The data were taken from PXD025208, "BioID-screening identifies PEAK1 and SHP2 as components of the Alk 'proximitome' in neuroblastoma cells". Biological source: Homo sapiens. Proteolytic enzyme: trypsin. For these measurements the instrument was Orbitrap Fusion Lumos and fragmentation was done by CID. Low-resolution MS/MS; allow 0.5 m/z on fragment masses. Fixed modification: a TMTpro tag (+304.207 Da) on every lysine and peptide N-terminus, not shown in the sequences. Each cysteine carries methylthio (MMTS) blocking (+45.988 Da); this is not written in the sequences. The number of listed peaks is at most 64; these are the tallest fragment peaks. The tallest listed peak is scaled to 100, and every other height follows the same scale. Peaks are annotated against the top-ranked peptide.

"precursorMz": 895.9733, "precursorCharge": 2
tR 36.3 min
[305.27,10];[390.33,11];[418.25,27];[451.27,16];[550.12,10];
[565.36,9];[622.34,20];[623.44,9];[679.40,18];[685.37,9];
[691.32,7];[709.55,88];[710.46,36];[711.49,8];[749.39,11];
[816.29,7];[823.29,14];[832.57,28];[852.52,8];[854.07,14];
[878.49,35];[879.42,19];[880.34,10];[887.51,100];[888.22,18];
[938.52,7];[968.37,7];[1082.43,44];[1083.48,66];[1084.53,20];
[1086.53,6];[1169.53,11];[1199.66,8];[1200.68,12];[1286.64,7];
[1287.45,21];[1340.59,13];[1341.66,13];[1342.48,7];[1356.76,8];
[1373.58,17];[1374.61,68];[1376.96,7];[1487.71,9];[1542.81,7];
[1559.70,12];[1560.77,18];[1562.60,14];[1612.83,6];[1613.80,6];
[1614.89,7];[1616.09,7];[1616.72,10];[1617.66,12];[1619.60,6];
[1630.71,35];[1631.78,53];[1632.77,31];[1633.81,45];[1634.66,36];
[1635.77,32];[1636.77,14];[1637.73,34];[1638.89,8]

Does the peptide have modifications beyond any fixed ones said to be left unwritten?
No, none to report.

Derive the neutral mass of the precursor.
From (m/z − 1.00728) × 2 we get 1789.932 Da.

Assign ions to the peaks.
451.27 is y1 +K, 565.36 is y2 +N, 622.34 is y3 +G, 709.55 is y4 +S, 938.52 is y6 +ND, 1199.66 is y9 +SSS, 1286.64 is y10 +S, 1373.58 is y11 +S, 418.25 is b1 +L, 679.40 is b4 +SSS, 1082.43 is b8, 1169.53 is b9 +S, 1340.59 is b11 +GN, 691.32 is y4-18, 749.39 is b5-17, 390.33 is a1, 623.44 is y3+i, 710.46 is y4+i, 1341.66 is b11+i

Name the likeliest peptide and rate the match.
LSSSSSNDSGNK
ID confidence: 99%
Other possibilities: none in contention

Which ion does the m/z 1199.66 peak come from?
m/z 1199.66 = y9; the last 9 residues (SSSNDSGNK), charge 1+.

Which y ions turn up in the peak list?
y1, y2, y3, y4, y6, y9, y10 and y11.

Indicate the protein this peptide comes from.
Neuroblast differentiation-associated protein AHNAK (AHNAK, Q09666), residues 5862 to 5873.